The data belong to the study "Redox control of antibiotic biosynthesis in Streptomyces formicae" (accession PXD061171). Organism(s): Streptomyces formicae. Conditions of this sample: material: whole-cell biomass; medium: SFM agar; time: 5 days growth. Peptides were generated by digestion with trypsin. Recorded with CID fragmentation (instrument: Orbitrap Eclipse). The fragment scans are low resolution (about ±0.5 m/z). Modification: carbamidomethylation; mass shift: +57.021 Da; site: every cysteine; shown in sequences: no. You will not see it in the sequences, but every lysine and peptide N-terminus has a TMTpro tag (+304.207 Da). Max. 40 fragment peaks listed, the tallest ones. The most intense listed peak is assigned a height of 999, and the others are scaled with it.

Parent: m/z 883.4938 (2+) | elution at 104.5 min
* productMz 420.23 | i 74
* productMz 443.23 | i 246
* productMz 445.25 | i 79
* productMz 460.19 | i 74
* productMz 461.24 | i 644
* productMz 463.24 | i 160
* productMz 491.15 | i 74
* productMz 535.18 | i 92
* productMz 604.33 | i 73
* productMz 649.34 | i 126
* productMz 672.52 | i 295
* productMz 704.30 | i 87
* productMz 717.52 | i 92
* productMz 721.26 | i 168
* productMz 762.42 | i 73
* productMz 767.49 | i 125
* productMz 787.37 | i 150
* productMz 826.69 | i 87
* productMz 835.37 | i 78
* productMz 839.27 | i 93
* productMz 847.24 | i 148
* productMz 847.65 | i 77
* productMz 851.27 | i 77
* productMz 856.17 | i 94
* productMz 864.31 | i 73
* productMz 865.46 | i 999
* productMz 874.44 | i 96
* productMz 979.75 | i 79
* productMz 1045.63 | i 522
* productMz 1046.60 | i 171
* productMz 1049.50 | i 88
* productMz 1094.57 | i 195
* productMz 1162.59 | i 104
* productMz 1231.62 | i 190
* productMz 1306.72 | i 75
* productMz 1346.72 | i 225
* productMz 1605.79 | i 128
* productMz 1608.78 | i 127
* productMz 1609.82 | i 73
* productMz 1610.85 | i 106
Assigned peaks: 420.23 = b(1); 443.23 = y(3)-NH3; 460.19 = y(3); 463.24 = a(2); 491.15 = b(2); 604.33 = b(3); 672.52 = y(5); 717.52 = b(4); 787.37 = y(6); 864.31 = b(5); 874.44 = prec-H2O++; 1049.50 = y(8); 1094.57 = b(7); 1162.59 = y(9); 1306.72 = b(9); 1346.72 = y(11)
Best candidate: DALLFDDVLWVR
How sure: 99%
Modified residues: only the fixed ones
Formula: C77[13C]7H129N17[15N]2O22
Calculated monoisotopic mass: 1764.9735 Da
Mass error: -0.3 ppm
Cleavages seen: 8 of 11
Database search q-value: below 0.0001
Protein's organism: Streptomyces formicae
Observed mass: 1764.973 Da
Order taken from the database: V8-L9, W10-R12